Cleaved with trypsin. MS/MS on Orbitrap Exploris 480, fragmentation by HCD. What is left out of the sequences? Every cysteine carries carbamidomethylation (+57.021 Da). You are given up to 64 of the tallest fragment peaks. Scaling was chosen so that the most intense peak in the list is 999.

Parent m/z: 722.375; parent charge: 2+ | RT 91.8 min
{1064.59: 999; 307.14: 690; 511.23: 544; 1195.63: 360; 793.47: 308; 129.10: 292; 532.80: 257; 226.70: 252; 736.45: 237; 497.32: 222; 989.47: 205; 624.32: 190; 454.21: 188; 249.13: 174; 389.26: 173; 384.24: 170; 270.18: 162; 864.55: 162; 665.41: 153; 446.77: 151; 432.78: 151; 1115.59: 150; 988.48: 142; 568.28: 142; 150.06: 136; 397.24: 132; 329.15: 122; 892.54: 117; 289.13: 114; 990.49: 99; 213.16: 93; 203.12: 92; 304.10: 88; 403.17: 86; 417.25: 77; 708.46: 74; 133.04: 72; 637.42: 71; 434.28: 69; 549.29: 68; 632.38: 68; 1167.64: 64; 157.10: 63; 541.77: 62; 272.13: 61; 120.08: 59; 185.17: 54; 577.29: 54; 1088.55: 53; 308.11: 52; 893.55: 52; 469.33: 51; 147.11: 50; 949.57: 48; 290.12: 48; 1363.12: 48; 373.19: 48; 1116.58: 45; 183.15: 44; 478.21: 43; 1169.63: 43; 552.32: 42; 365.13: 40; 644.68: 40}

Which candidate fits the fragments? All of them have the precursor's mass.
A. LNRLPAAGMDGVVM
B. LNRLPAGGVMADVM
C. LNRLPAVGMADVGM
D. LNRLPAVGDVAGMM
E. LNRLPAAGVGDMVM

Choice E, LNRLPAAGVGDMVM. Matched b and y ions stand at 9 for A, 6 for B, 4 for C, 4 for D and 14 for E.

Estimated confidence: 99%
Assigned peaks:
150.06	y1
249.13	y2
272.13	int VGD
304.10	int GDM
329.15	int GVGD
384.24	b3
397.24	b8²⁺
403.17	int VGDM
446.77	b9²⁺
469.33	a4
497.32	b4
532.80	b11²⁺
637.42	a6
665.41	b6
708.46	a7
736.45	b7
793.47	b8
864.55	a9
892.54	b9
949.57	b10
1064.59	b11
1167.64	a12
1195.63	b12